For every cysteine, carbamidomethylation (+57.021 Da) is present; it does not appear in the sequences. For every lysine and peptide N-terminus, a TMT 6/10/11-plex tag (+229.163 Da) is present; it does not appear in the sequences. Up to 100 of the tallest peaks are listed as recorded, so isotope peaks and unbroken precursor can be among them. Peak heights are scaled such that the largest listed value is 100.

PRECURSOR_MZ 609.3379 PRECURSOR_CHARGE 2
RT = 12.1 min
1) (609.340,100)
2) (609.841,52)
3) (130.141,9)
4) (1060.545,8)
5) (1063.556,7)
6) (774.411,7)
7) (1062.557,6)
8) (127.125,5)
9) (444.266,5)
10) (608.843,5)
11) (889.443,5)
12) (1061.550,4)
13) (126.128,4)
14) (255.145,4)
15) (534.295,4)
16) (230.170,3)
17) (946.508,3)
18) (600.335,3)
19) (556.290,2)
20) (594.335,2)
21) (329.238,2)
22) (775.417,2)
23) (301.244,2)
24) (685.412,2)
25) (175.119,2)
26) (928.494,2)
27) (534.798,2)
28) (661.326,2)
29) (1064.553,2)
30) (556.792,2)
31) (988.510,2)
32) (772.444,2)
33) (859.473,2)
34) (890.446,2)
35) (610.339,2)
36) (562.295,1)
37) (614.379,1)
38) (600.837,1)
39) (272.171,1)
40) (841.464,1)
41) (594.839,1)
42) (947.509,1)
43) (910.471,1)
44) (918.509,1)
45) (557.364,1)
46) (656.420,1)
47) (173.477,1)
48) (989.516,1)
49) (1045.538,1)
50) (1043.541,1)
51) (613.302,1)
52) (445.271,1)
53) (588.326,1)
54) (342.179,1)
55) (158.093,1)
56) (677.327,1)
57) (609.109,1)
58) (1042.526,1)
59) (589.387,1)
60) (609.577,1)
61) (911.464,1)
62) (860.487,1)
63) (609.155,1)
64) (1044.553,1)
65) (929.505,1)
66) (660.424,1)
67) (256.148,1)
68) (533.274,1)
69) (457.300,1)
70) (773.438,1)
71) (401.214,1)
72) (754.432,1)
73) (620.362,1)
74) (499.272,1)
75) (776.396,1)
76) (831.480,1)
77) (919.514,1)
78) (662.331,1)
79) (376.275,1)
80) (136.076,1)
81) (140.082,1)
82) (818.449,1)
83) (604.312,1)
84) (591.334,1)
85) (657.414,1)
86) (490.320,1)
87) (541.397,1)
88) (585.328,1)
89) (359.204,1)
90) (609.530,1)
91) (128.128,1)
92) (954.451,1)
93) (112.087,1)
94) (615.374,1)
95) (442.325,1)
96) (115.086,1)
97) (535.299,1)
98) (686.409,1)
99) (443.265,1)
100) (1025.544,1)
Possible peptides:
#1 VDLGASSSPR | near certain
PTMs: only the fixed ones | Intensity explained: 78% | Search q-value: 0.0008 | Species: Chlamydomonas reinhardtii | Precursor neutral mass: 1216.661 Da
Fragment ions: 175.119 is y1; 272.171 is y2; 359.204 is y3; 533.274 is y5; 604.312 is y6; 661.326 is y7; 774.411 is y8; 889.443 is y9; 329.238 is b1; 444.266 is b2; 614.379 is b4; 685.412 is b5; 772.444 is b6; 859.473 is b7; 946.508 is b8; 1043.541 is b9; 158.093 is y1-NH3; 255.145 is y2-NH3; 342.179 is y3-NH3; 754.432 is b6-H2O; 841.464 is b7-H2O; 928.494 is b8-H2O; 1025.544 is b9-H2O; 301.244 is a1; 657.414 is a5; 831.480 is a7; 918.509 is a8; 600.335 is prec-H2O^2; 609.340 is prec^2; 112.087 is immonium R-NH3; 230.170 is intact tag; 126.128 is tag reporter; 127.125 is tag reporter; 128.128 is tag reporter; 130.141 is tag reporter; 256.148 is y2-NH3 isotope; 445.271 is b2 isotope; 600.837 is prec-H2O^2 isotope; 609.841 is prec^2 isotope; 610.339 is prec^2 2nd isotope; 662.331 is y7 isotope; 686.409 is b5 isotope; 775.417 is y8 isotope; 890.446 is y9 isotope; 919.514 is a8 isotope; 929.505 is b8-H2O isotope; 947.509 is b8 isotope; 1044.553 is b9 isotope

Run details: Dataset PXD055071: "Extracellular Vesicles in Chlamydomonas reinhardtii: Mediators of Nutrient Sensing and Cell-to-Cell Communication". The sample under study is from Chlamydomonas reinhardtii. Sample conditions: material: extracellular vesicles from culture medium. The sample was digested using trypsin. Fragmentation was carried out by HCD, with Orbitrap Fusion as the instrument.